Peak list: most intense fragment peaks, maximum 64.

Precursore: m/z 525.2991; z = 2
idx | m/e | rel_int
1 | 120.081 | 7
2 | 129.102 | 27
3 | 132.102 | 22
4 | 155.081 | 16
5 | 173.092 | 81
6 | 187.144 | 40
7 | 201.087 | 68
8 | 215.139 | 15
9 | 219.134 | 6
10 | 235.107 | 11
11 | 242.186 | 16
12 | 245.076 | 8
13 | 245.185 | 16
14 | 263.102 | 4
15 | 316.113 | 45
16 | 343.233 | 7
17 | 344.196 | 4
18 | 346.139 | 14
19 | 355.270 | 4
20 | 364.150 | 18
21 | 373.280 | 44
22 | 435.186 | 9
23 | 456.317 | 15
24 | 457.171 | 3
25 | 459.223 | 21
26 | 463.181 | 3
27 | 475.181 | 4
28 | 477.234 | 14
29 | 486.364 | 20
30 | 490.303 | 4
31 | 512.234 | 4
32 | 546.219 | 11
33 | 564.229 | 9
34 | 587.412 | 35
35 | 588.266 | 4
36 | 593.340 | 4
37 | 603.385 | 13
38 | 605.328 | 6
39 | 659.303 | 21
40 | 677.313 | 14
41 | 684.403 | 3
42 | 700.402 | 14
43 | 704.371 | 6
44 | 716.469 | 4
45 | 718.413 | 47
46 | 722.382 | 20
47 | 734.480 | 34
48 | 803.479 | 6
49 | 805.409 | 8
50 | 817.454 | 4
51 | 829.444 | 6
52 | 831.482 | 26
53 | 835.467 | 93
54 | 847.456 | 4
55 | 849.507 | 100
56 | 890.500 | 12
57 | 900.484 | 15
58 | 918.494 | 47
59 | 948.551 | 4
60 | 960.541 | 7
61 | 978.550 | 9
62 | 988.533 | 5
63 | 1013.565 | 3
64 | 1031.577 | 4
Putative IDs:
* AEDFTIKLI, 99%
PTMs: none | Error: +3.0 ppm | Intensity explained: 65% | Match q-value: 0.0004 | Organism: Homo sapiens | Measured neutral mass: 1048.584 Da
Ion assignments:
120.081,immonium F
132.102,y1
173.092,a2
201.087,b2
235.107,internal-DF-CO
242.186,internal-IK
245.076,internal-ED
245.185,y2
263.102,internal-DF
316.113,b3
343.233,internal-TIK
346.139,internal-DFT-H2O
355.270,y3-H2O
364.150,internal-DFT
373.280,y3
435.186,a4
456.317,internal-TIKL
463.181,b4
477.234,internal-DFTI
486.364,y4
490.303,internal-FTIK
546.219,b5-H2O
564.229,b5
587.412,y5
659.303,b6-H2O
677.313,b6
716.469,y6-H2O
734.480,y6
805.409,b7
849.507,y7
890.500,a8
900.484,b8-H2O
918.494,b8
960.541,y8-H2O
978.550,y8
Another precursor seems to contribute: TLLERAFSL, 2+, precursor 525.30. Ions: b2 215.139, y2 219.134, y5 593.340, b6 684.403, y6 722.382, y7 835.467, y8 948.551

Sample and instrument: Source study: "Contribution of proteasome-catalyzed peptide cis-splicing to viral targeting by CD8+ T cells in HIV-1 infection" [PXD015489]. Source organism: Homo sapiens. The analysis was done without digesting the sample with a protease. Mass spectrometer: Orbitrap Fusion Lumos.